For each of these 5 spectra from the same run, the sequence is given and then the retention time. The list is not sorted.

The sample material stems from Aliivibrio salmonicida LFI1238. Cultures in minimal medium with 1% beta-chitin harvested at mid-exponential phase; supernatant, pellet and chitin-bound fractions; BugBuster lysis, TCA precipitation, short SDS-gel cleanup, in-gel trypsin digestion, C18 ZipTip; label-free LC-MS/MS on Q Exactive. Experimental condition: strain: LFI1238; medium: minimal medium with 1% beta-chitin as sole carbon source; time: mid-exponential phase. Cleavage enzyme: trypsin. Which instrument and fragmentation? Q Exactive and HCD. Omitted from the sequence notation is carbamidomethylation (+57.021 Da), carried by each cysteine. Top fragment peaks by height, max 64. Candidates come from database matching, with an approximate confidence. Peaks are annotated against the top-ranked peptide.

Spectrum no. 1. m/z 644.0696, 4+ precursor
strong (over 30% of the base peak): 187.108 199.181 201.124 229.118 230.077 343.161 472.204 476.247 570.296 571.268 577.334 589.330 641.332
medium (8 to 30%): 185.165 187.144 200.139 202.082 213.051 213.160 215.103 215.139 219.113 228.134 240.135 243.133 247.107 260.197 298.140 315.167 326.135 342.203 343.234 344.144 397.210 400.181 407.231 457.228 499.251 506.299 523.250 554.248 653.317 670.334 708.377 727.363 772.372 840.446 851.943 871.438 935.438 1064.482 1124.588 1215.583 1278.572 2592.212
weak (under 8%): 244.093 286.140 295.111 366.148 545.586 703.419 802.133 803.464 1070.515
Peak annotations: 260.197 y2 +LK, 407.231 y3 +M[+15.9949], 570.296 y4 +Y, 641.332 y5 +A, 772.372 y6 +M, 935.438 y7 +Y, 1064.482 y8 +E, 1278.572 y10 +DV, 230.077 b2 +ND, 343.161 b3 +I, 472.204 b4 +E, 571.268 b5 +V, 670.334 b6 +V, 727.363 b7 +G, 840.446 b8 +I, 343.234 y3-CH4SO, 506.299 y4-CH4SO, 577.334 y5-CH4SO, 708.377 y6-CH4SO, 871.438 y7-CH4SO, 213.051 b2-NH3, 326.135 b3-NH3, 554.248 b5-NH3, 653.317 b6-NH3, 202.082 a2, 315.167 a3, 187.108 int DV-CO, 200.139 int IN-CO, 201.124 int DI-CO, 215.103 int DV, 215.139 int IE-CO, 228.134 int IN, 229.118 int DI, 243.133 int IE, 295.111 int YM, 342.203 int IEV, 344.144 int DVE, 366.148 int YMA, 400.181 int GIND, 457.228 int DIEV
Shortlist:
1. NDIEVVGINDLIDVEYMAYM[+15.9949]LK, firm
tR = 72.4 min

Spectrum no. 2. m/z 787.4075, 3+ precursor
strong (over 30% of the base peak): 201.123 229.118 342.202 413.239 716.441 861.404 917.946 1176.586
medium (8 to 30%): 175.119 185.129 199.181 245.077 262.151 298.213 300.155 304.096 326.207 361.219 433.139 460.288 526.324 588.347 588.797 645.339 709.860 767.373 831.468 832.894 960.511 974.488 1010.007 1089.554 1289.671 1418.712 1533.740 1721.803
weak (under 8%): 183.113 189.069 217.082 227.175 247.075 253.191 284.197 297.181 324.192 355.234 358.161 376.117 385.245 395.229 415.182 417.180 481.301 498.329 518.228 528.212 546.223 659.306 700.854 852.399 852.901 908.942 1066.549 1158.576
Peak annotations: 175.119 y1 +R, 262.151 y2 +S, 361.219 y3 +V, 460.288 y4 +V, 588.347 y5 +Q, 716.441 y6 +K, 831.468 y7 +D, 960.511 y8 +E, 1089.554 y9 +E, 1176.586 y10 +S, 588.797 y10(2+), 1289.671 y11 +L, 645.339 y11(2+), 1418.712 y12 +E, 709.860 y12(2+), 1533.740 y13 +D, 767.373 y13(2+), 832.894 y14(2+) +M, 1721.803 y15 +G, 861.404 y15(2+), 917.946 y16(2+) +L, 974.488 y17(2+) +I, 1010.007 y18(2+) +A, 1066.549 y19(2+) +I, 229.118 b2 +DI, 342.202 b3 +I, 413.239 b4 +A, 526.324 b5 +I, 1158.576 y10-H2O, 700.854 y12-H2O(2+), 852.399 y15-H2O(2+), 908.942 y16-H2O(2+), 324.192 b3-H2O, 395.229 b4-H2O, 201.123 a2, 385.245 a4, 498.329 a5, 185.129 int IA, 189.069 int GM, 199.181 int II-CO, 217.082 int SE, 227.175 int II, 245.077 int DE, 247.075 int MD, 284.197 int ILG, 298.213 int IIA, 304.096 int GMD, 355.234 int AILG, 358.161 int DEL, 376.117 int MDE, 417.180 int LGMD, 433.139 int GMDE, 852.901 y15-H2O(2+) M+1
Shortlist:
1. DIIAILGMDELSEEDKQVVSR, firm
tR = 54.8 min

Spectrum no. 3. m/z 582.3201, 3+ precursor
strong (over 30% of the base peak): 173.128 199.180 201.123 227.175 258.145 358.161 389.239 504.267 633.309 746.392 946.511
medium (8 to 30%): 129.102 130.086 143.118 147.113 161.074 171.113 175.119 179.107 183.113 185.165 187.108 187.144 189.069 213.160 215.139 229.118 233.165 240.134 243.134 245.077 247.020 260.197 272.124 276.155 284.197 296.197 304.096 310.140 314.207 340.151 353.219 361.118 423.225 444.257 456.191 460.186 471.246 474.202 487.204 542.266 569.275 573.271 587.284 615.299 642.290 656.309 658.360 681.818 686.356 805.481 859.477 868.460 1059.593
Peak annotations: 147.113 y1 +K, 276.155 y2 +E, 389.239 y3 +L, 504.267 y4 +D, 633.309 y5 +E, 746.392 y6 +I, 859.477 y7 +L, 946.511 y8 +S, 1059.593 y9 +L, 227.175 b2 +IL, 284.197 b3 +G, 587.284 b6 +MGD, 686.356 b7 +V, 129.102 y1-H2O, 130.086 y1-NH3, 258.145 y2-H2O, 615.299 y5-H2O, 569.275 b6-H2O, 868.460 b9-H2O, 199.180 a2, 658.360 a7, 143.118 int LG-CO, 161.074 int GM-CO, 171.113 int LG, 173.128 int LS-CO, 183.113 int LS-H2O, 185.165 int VL-CO, 189.069 int GM, 201.123 int LS, 213.160 int VL, 215.139 int IE-CO, 229.118 int DL, 243.134 int IE, 245.077 int ED, 272.124 int GDV, 296.197 int LSL-H2O, 304.096 int MGD, 314.207 int LSL, 340.151 int IED-H2O, 358.161 int IED, 361.118 int GMGD, 471.246 int LIED, 487.204 int EDLE
Shortlist:
1. ILGMGDVLSLIEDLEK, firm
tR = 77.6 min

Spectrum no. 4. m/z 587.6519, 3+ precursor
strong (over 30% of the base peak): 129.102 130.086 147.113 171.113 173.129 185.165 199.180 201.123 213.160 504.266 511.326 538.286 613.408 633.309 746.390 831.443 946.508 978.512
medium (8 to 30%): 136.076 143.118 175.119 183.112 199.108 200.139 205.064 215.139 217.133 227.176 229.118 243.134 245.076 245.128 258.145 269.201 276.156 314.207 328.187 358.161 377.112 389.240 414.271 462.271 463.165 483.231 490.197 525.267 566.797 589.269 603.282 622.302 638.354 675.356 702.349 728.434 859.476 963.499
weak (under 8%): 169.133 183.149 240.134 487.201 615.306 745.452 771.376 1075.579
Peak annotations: 147.113 y1 +K, 276.156 y2 +E, 389.240 y3 +L, 504.266 y4 +D, 633.309 y5 +E, 746.390 y6 +I, 859.476 y7 +L, 946.508 y8 +S, 227.176 b2 +IL, 603.282 b6, 702.349 b7 +V, 129.102 y1-H2O, 130.086 y1-NH3, 258.145 y2-H2O, 638.354 b7-CH4SO, 199.180 a2, 314.207 int LSL, 328.187 int DVL, 358.161 int IED, 377.112 int GM[+15.9949]GD, 487.201 int EDLE
Shortlist:
1. ILGM[+15.9949]GDVLSLIEDLEK, firm
tR = 68.2 min

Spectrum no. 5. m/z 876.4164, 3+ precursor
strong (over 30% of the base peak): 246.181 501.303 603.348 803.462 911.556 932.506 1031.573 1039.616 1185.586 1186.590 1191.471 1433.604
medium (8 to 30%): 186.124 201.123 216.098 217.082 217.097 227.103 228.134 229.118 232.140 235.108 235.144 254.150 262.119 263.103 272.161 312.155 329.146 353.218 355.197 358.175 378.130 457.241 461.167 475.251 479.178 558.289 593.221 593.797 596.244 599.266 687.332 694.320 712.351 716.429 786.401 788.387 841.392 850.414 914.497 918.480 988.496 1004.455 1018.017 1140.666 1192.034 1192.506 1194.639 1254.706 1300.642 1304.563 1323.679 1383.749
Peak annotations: 246.181 y2 +VK, 475.251 y4 +ND, 603.348 y5 +K, 716.429 y6 +I, 803.462 y7 +S, 932.506 y8 +E, 1031.573 y9 +V, 1194.639 y10 +Y, 1323.679 y11 +E, 1018.017 y17(2+), 263.103 b2 +FD, 378.130 b3 +D, 479.178 b4 +T, 593.221 b5 +N, 1191.471 b10, 596.244 b10(2+), 1304.563 b11 +I, 1433.604 b12 +E, 457.241 y4-H2O, 914.497 y8-H2O, 461.167 b4-H2O, 235.108 a2, 201.123 int SI, 216.098 int TN, 217.082 int DT, 227.103 int PE, 229.118 int DI, 329.146 int NDV, 355.197 int PEK, 358.175 int KND, 599.266 int PEKED, 712.351 int PEKEDI
Shortlist:
1. FDDTNPEKEDIEYVESIKNDVK, firm
tR = 36.0 min